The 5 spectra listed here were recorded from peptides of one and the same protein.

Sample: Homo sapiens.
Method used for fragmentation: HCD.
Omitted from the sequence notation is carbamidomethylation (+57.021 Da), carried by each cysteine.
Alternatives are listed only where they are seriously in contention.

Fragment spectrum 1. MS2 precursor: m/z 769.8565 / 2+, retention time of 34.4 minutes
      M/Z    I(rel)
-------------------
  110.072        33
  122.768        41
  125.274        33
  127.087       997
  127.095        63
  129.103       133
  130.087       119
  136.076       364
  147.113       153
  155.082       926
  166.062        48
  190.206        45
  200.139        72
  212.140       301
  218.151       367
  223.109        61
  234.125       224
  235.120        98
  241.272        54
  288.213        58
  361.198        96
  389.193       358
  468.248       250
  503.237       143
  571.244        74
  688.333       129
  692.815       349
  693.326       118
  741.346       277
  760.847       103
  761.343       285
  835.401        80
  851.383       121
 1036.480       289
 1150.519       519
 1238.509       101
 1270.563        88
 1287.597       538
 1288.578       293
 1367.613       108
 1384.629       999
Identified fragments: y1 = 147.113, y2 = 218.151, y4 = 468.248, y6 = 688.333, y7 = 835.401, y9 = 1036.480, y10 = 1150.519, y12 = 1384.629, y12^2 = 692.815, y13^2 = 741.346, b2 = 155.082, b4 = 389.193, b5 = 503.237, b8 = 851.383, y1-H2O = 129.103, y1-NH3 = 130.087, y2-H2O = 200.139, y11-NH3 = 1270.563, y12-NH3 = 1367.613, b3-H2O = 234.125, b11-NH3^2 = 571.244, a2 = 127.087, a4 = 361.198, p-H2O^2 = 760.847, p-NH3^2 = 761.343, int(PH) = 235.120, immonium H = 110.072, immonium Y = 136.076
Ranked matches:
#1 GPPHNSNFGYSYAK [almost certain, 99%]

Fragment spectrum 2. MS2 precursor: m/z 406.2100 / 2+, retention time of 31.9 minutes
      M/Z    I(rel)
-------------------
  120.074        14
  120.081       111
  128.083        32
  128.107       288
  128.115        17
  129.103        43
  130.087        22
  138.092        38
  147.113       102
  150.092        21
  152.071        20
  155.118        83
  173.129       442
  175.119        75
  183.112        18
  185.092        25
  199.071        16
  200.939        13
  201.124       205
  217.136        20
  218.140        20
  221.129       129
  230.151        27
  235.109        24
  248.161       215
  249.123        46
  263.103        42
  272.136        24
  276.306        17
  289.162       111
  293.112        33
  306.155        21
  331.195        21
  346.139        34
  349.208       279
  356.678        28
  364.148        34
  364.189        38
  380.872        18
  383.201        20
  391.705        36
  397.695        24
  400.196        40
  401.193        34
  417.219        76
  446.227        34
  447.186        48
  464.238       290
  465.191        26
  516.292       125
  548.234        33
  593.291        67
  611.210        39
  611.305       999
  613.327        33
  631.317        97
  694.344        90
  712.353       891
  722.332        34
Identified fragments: y1 = 147.113, y2 = 248.161, y3 = 349.208, y4 = 464.238, y5 = 611.305, y5^2 = 306.155, y6 = 712.353, y6^2 = 356.678, b2 = 201.124, y1-H2O = 129.103, y1-NH3 = 130.087, y2-H2O = 230.151, y3-H2O = 331.195, y4-H2O = 446.227, y5-H2O = 593.291, y6-H2O = 694.344, b2-H2O = 183.112, a2 = 173.129, int(TF-CO) = 221.129, int(FD-CO) = 235.109, int(TF) = 249.123, int(FD) = 263.103, immonium F = 120.081
Ranked matches:
#1 VTFDTTK [highly likely, 90%]

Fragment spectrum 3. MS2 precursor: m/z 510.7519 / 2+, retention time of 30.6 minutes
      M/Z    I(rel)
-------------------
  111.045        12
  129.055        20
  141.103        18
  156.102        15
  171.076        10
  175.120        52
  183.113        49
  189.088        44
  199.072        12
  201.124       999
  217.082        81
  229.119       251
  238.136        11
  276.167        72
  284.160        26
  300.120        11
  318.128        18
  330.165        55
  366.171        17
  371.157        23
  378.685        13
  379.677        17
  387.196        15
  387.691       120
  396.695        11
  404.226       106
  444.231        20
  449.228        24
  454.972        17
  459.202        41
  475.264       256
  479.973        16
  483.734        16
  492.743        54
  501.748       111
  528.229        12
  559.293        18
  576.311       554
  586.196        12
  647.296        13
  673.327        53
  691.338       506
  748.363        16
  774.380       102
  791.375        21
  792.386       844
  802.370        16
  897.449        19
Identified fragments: y1 = 175.120, y2 = 276.167, y3 = 404.226, y4 = 475.264, y4^2 = 238.136, y5 = 576.311, y6 = 691.338, y7 = 792.386, y7^2 = 396.695, b2 = 229.119, b3 = 330.165, y3-NH3 = 387.196, y6-H2O = 673.327, y7-H2O = 774.380, y7-H2O^2 = 387.691, y8-H2O^2 = 444.231, b5-H2O = 528.229, a2 = 201.124, p-H2O^2 = 501.748, int(TD-CO) = 189.088, int(TD-H2O) = 199.072, int(TD) = 217.082, int(TDT-H2O) = 300.120, int(TDT) = 318.128
Ranked matches:
#1 DLTDTAQTR [almost certain, 99%]

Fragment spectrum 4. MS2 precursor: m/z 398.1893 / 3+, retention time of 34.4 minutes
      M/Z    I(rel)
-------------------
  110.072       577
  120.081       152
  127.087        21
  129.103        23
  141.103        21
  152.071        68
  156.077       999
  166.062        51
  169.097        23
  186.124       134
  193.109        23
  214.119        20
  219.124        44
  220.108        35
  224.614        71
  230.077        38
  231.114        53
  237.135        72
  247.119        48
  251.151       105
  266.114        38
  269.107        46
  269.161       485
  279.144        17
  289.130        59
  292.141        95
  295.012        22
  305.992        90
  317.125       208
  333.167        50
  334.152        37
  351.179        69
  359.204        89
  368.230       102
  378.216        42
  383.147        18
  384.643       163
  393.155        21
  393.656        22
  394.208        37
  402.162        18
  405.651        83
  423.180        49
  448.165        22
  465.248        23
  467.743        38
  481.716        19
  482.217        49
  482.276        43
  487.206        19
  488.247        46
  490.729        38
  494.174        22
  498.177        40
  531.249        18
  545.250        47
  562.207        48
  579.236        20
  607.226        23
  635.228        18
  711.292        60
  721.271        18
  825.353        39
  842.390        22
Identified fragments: y1 = 156.077, y2 = 269.161, y3 = 368.230, y4 = 482.276, y7 = 842.390, b2 = 214.119, b3 = 351.179, b4 = 482.217, b6 = 711.292, y2-H2O = 251.151, y4-NH3 = 465.248, y7-NH3 = 825.353, y8-NH3^2 = 481.716, y9-NH3^2 = 531.249, b3-H2O = 333.167, b3-NH3 = 334.152, b5-NH3 = 579.236, a2 = 186.124, int(ND) = 230.077, int(VH) = 237.135, int(HM) = 269.107, int(HMND) = 498.177, immonium H = 110.072
Ranked matches:
#1 NVHMNDNVLH [almost certain, 99%]

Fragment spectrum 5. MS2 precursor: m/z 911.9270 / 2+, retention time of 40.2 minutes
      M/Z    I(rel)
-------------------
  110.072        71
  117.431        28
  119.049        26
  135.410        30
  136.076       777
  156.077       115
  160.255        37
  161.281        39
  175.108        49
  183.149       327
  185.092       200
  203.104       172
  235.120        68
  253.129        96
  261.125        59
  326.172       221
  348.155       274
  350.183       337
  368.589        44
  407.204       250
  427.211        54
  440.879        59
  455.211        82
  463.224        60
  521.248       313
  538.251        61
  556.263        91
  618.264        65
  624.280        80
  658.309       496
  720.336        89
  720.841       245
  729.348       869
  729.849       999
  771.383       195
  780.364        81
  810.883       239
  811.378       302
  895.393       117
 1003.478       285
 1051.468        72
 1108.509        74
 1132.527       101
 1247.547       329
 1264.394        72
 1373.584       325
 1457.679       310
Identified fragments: y1 = 156.077, y2 = 253.129, y3 = 350.183, y4 = 407.204, y5 = 521.248, y6 = 658.309, y7 = 771.383, y9 = 1003.478, y10 = 1132.527, y11 = 1247.547, y11^2 = 624.280, y13 = 1457.679, y13^2 = 729.348, y14^2 = 810.883, b2 = 203.104, b4 = 463.224, y2-H2O = 235.120, y13-H2O^2 = 720.336, y13-NH3^2 = 720.841, b2-H2O = 185.092, b3-H2O = 348.155, a2 = 175.108, int(YP) = 261.125, int(PID) = 326.172, int(PIDET) = 556.263, immonium H = 110.072, immonium Y = 136.076, y13^2+i = 729.849, y14^2+i = 811.378
Ranked matches:
#1 TTYPIDETMIHNGPPH [almost certain, 99%]

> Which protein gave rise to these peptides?
GDP-L-fucose synthase (GFUS, Q13630).

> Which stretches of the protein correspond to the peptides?
DLTDTAQTR (47-55), NVHMNDNVLH (90-99), TTYPIDETMIHNGPPH (122-137), GPPHNSNFGYSYAK (134-147), VTFDTTK (269-275).

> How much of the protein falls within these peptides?
Residues covered: 52; residues in the protein: 321; coverage: 16%.